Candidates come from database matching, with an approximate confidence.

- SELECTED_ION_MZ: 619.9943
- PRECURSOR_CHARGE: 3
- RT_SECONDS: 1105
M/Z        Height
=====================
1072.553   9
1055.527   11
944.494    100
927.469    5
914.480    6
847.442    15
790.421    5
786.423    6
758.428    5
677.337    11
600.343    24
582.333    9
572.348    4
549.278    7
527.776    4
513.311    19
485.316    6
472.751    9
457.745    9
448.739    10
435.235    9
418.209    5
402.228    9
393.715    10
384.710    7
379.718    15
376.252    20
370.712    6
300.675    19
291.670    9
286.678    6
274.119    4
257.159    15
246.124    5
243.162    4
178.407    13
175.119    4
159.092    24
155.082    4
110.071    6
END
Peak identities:
- y1 +R, 175.119
- y3 +PY, 435.235
- y4 +N, 549.278
- y5 +Q, 677.337
- y6 +I, 790.421
- y7 +G, 847.442
- y8 +P, 944.494
- y8^2+, 472.751
- y9 +Q, 1072.553
- b1 +[+304.2071]-A, 376.252
- b2 +H, 513.311
- b2^2+, 257.159
- b3 +S, 600.343
- b3^2+, 300.675
- b4 +W, 786.423
- b4^2+, 393.715
- b5 +Q, 914.480
- b5^2+, 457.745
- y3-NH3, 418.209
- y8-NH3, 927.469
- y9-NH3, 1055.527
- b3-H2O, 582.333
- b3-H2O^2+, 291.670
- b4-H2O^2+, 384.710
- b5-H2O^2+, 448.739
- a2, 485.316
- a3, 572.348
- a4, 758.428
- int PG, 155.082
- int SW-CO, 246.124
- int SW, 274.119
- imm H, 110.071
- imm W, 159.092
Ranked matches:
* [+304.2071]-AHSWQPGIQNPYR | 99%
Modifications: a TMTpro tag on the N-terminus; Mass error: +0.2 ppm; Intensity explained: 88%; Bond coverage: 11 of 12; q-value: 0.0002; Protein: EH domain-binding protein 1-like protein 1 (EHBP1L1, Q8N3D4); Protein positions: 55-67; Protein's organism: Homo sapiens; Precursor neutral mass: 1856.961 Da; Residues whose order the peaks leave open: P11-Y12

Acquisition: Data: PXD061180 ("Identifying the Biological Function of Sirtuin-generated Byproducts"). This sample is of Homo sapiens origin. Recorded for this sample: strain: HCT116; material: cell lysate; extract: soluble fraction after 48-58 °C heat gradient; multiplexed treatments: water control, O-acetyl-ADP-ribose, ADP-ribose, nicotinamide, NAD, AMP (1 mM each). The proteins underwent trypsin digestion. The spectra come from Orbitrap Fusion Lumos, and fragmentation was by HCD.